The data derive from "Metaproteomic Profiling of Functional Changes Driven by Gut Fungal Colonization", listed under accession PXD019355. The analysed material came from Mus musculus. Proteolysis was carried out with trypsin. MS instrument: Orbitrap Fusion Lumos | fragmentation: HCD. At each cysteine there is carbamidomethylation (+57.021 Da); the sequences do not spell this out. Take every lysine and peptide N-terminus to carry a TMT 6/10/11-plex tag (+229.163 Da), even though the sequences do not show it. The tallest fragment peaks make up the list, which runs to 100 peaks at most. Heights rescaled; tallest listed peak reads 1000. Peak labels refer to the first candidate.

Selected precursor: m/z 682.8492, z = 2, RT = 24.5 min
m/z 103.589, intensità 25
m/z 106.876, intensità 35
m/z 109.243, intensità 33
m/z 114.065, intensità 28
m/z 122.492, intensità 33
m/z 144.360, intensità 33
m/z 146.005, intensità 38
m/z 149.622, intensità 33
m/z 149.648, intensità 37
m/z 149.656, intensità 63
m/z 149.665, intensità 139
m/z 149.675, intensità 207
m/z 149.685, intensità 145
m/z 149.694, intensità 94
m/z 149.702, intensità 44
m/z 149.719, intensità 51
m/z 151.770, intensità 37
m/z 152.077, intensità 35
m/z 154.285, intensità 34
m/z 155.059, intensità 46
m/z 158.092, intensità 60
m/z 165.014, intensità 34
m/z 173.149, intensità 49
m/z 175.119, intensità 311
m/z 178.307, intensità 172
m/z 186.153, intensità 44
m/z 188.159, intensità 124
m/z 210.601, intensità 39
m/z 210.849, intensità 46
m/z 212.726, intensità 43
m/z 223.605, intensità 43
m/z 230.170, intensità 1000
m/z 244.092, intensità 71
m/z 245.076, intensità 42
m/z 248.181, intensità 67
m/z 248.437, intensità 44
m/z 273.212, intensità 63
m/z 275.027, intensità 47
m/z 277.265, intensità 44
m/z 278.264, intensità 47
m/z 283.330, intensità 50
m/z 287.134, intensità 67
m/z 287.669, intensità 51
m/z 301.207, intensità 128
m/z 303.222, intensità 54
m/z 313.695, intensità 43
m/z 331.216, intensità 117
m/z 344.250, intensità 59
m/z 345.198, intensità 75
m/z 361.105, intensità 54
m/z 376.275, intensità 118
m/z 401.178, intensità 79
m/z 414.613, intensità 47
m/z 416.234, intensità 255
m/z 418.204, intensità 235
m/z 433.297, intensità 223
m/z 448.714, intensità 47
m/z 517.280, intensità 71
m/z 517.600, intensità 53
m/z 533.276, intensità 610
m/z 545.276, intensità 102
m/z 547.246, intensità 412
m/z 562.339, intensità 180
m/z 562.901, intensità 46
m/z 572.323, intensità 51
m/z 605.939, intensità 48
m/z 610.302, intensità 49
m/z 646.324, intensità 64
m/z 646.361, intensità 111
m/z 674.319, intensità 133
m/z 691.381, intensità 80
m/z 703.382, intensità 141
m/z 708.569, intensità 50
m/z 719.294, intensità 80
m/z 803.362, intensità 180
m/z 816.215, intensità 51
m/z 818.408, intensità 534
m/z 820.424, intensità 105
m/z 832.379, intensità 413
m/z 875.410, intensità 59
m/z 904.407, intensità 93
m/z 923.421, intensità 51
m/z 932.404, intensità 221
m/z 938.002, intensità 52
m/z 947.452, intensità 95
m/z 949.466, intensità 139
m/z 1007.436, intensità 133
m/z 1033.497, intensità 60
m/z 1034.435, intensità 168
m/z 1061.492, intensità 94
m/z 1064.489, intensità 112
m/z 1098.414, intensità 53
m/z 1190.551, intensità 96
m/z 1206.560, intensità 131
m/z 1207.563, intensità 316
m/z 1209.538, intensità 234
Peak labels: y1 +K (376.275), y2 +G (433.297), y3 +E (562.339), y4 +E (691.381), y5 +E (820.424), y6 +E (949.466), y7 +D (1064.489), b1 +A (301.207), b2 +D (416.234), b3 +E (545.276), b4 +E (674.319), b5 +E (803.362), b6 +E (932.404), a1 (273.212), a3 (517.280), a4 (646.324), a6 (904.407), cleaved tag (230.170)
Peptide call: ADEEEEGK
Confidence: 99%
Elemental formula: C51[13C]8H95N11[15N]2O23; Calculated mass: 1363.6873 Da; Share of listed intensity explained: 30%; Protein: Protein phosphatase 1 regulatory subunit 12A (Ppp1r12a, Q9DBR7); Residues: 342-349; Protein's organism: Mus musculus; Measured neutral mass: 1363.684 Da; Stretches of unproven order: none